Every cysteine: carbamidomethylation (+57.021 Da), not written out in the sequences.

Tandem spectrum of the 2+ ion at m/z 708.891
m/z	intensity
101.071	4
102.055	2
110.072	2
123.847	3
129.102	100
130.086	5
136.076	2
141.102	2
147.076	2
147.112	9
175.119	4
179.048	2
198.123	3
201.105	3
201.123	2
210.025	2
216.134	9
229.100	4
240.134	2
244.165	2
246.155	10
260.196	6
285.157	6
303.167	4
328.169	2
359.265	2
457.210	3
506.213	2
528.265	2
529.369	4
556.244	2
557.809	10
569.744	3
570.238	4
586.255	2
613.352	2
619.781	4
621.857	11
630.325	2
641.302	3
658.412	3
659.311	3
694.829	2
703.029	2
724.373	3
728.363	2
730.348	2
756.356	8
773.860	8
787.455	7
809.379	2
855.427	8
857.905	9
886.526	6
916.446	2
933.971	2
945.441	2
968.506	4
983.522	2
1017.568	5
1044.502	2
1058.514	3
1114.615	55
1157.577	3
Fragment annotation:
- 147.112: y1 +K
- 260.196: y2 +I
- 359.265: y3 +V
- 529.369: y5 +GL
- 658.412: y6 +E
- 787.455: y7 +E
- 886.526: y8 +V
- 1017.568: y9 +M
- 1114.615: y10 +P
- 557.809: y10^2+
- 621.857: y11^2+ +K
- 303.167: b3 +SSK
- 630.325: b6 +PMV
- 945.441: b9 +EEG
- 1058.514: b10 +L
- 1157.577: b11 +V
- 129.102: y1-H2O
- 130.086: y1-NH3
- 613.352: y11-NH3^2+
- 285.157: b3-H2O
- 147.076: a2
- 328.169: int(PMV)
- 457.210: int(PMVE)
- 586.255: int(PMVEE)
- 102.055: E immonium
Best hit: SSKPMVEEGLVIK
Reliability: very high, 99%
PTMs: none | Elemental formula: C62H109N15O20S | Calculated mass: 1415.7694 Da | Bonds covered: 11 of 12 | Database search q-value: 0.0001 | From protein: Lipoyl-binding domain-containing protein (AXG93_2210s1080, A0A176VWN7) | Residues: 219-231 | Protein's organism: Marchantia polymorpha | Observed mass: 1415.767 Da

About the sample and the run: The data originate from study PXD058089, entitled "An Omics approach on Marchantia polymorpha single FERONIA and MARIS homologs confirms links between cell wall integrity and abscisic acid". Organism: Marchantia polymorpha. The study compares Marchantia polymorpha knock-down mutants of the FERONIA homolog (Mpfer-1) and the MARIS homolog (Mpmri-1) with wild-type Tak-1 and Tak-2 by transcriptomics and proteomics. It asks how these cell wall integrity components regulate defense and abscisic acid responses. Thalli with rhizoids ground, urea/DTT extraction, chloroform-methanol precipitation, trypsin digest; pooled library SCX StageTip fractionation; EASY-nLC 1200 C18 nanoLC, Q Exactive Plus, data-dependent Top15 HCD. Protease for the digest: trypsin. Precursors were fragmented using HCD; instrument: Q Exactive Plus.